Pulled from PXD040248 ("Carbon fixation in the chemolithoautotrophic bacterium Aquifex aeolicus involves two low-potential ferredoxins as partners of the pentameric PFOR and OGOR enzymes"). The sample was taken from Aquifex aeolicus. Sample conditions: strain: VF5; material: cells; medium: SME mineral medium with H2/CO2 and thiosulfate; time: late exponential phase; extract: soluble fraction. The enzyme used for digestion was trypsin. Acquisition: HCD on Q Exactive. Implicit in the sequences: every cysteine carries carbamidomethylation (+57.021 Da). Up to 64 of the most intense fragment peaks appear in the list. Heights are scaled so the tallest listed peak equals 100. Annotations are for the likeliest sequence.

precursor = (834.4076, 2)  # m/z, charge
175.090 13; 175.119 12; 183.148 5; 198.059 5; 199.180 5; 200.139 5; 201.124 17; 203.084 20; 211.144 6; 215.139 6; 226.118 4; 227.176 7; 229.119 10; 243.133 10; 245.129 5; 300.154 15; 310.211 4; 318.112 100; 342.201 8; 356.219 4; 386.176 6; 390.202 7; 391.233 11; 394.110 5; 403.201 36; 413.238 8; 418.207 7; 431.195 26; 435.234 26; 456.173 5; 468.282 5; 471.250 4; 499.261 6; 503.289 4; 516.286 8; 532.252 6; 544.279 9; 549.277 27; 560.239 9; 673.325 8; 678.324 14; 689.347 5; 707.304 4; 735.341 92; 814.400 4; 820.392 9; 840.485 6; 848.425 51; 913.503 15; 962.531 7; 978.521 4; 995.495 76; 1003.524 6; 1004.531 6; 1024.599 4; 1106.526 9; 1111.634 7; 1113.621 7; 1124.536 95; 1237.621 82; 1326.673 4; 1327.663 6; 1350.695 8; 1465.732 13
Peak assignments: b3 (318.11); y9 (1124.54); y6 (735.34); y10 (1237.62); y8 (995.50); y7 (848.43); a4 (403.20); y4 (549.28); y3 (435.23); b4 (431.20); b2 (203.08); int. DI-CO (201.12); int. ADI (300.15); y5 (678.32); y12 (1465.73); a2 (175.09); y1 (175.12); int. DI (229.12); int. LE (243.13); b7 (820.39); b5 (544.28); y9-H2O (1106.53); int. ADIL (413.24); int. DIL (342.20); a5 (516.29); y11 (1350.70); b6 (673.33); y3-NH3 (418.21); int. LEF (390.20); int. IL (227.18); y4-NH3 (532.25); int. LE-CO (215.14); int. IL-CO (199.18); int. ILEF (503.29); int. ILE (356.22)
Best hit: MADILEFLGENPYR
How sure: confident, 99%
PTMs: none | Share of listed intensity explained: 83% | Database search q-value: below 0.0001 | Organism: Aquifex aeolicus | Precursor neutral mass: 1666.801 Da | Residues whose order the peaks leave open: M1-A2, P12-Y13